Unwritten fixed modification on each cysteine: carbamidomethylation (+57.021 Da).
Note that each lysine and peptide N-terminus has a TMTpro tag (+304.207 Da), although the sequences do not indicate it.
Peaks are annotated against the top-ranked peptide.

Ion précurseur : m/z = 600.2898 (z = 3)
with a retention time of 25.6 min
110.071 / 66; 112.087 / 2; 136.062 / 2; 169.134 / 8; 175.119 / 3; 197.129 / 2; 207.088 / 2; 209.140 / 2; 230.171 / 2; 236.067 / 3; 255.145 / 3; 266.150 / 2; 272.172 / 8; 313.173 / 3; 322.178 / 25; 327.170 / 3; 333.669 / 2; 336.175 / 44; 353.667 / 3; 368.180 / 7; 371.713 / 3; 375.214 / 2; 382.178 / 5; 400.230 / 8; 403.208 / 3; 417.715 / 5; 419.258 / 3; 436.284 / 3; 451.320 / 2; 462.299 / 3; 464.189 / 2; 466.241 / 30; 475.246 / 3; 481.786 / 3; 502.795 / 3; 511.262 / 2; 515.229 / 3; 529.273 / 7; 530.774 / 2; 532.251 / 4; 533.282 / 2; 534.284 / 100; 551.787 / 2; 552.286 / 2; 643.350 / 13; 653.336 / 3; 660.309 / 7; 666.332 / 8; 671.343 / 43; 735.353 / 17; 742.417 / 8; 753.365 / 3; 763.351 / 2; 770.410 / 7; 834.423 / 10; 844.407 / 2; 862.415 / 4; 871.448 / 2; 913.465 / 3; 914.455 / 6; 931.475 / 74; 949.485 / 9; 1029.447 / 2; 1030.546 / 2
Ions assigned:
175.119 y1 +R
272.172 y2 +P
400.230 y3 +Q
529.273 y4 +E
666.332 y5 +H
333.669 y5(2+)
1029.447 y8 +PVS(ph)
515.229 y8(2+)
419.258 b2 +GG
534.284 b3 +D
671.343 b4 +H
336.175 b4(2+)
770.410 b5 +V
255.145 y2-17
511.262 y4-18
735.353 y6-98
368.180 y6-98(2+)
834.423 y7-98
417.715 y7-98(2+)
931.475 y8-98
466.241 y8-98(2+)
1030.546 y9-98
653.336 b4-18
327.170 b4-18(2+)
643.350 a4
742.417 a5
169.134 int VP-28
197.129 int VP
110.071 imm H
112.087 imm R-17
Candidate: GGDHVPVS(ph)HEQPR, 0.99
PTMs: phosphorylation on S8
Formula: C67[13C]7H117N22[15N]2O26P
Theoretical neutral mass: 1797.8484 Da
Explained intensity: 80%
Bond coverage: 9 of 12
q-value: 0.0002
Neutral mass: 1797.848 Da
Order not shown by the fragments: G1-G2, P6-S8

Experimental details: The biological source of the sample is Homo sapiens. The sample: strain: HEC-50B; material: cells; time: 12 days culture; extract: phosphopeptides (Fe-NTA enrichment); mixed conditions: wild type and MAPK14 knockout, 2D monolayer and 3D spheroid; fraction: 3. Protein digestion was performed with trypsin. Precursors were fragmented using HCD; instrument: Orbitrap Exploris 480.